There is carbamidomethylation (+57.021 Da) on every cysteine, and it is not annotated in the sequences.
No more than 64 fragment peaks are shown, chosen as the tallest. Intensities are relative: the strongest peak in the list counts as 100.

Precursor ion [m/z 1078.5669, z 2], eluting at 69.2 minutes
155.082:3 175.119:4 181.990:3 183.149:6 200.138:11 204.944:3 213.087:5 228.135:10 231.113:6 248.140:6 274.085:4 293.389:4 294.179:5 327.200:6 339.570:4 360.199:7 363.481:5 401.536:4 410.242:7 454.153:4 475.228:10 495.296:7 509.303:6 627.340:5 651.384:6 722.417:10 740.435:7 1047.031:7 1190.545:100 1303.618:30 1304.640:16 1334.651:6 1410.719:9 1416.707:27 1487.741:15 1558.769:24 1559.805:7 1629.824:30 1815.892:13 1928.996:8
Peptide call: QVISVAAALIPFLENDDANR [95%]
Modified residues: none; Intensity explained: 74%; Protein's organism: Pseudoramibacter alactolyticus; Neutral mass: 2155.119 Da; Order not shown by the fragments: Q1-V2, S4-V5, P11-D16, A18-N19
Fragment ions: 175.119: y1; 200.138: a2; 228.135: b2; 327.200: internal-AAAL; 360.199: y3; 410.242: b4-H2O; 475.228: y4; 509.303: b5-H2O; 651.384: b7-H2O; 722.417: b8-H2O; 740.435: b8; 1190.545: y10; 1303.618: y11; 1416.707: y12; 1487.741: y13; 1558.769: y14; 1629.824: y15; 1815.892: y17; 1928.996: y18

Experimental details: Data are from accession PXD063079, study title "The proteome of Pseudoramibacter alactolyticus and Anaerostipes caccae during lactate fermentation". Organisms in this study: Anaerostipes caccae and Pseudoramibacter alactolyticus. Mid-exponential cell pellets lysed by bead beating in deoxycholate/B-PER, TCA precipitation, reduction/alkylation, trypsin digestion, C18 tip cleanup; label-free nanoLC-MS/MS on Q Exactive, C18, positive mode, Top10 DDA. Recorded for this sample: material: cells; time: mid-exponential phase. The digestion used trypsin. Spectra from Q Exactive, fragmentation method HCD.